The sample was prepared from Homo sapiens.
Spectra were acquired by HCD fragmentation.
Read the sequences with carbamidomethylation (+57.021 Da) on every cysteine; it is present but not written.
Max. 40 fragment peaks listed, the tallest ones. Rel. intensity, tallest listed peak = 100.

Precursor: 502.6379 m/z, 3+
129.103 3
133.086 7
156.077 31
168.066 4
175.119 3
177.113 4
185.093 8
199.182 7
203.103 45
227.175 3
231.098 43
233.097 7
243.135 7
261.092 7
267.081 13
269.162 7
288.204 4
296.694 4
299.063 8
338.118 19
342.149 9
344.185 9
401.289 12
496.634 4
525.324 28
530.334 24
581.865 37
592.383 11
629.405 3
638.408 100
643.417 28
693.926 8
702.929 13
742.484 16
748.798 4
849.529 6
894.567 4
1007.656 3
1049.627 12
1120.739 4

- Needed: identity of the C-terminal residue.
  Histidine (H).

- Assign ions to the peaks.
  156.08 y1, 269.16 y2, 592.38 y5, 296.69 y5 2+, 849.53 y7, 525.32 y9 2+, 581.87 y10 2+, 638.41 y11 2+, 702.93 y12 2+, 231.10 b2, 344.19 b3, 629.41 y11-H2O 2+, 693.93 y12-H2O 2+, 203.10 a2, 496.63 precursor-H2O 3+, 199.18 int IL-CO, 227.18 int IL, 243.14 int EI

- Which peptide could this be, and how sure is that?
  TEILSLEKPLLLH
Estimated probability: 0.99

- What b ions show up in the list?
  b2 and b3.

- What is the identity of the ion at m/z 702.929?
  The ion observed at m/z 702.929 is y12 2+. It represents the last 12 residues (EILSLEKPLLLH), charge 2+.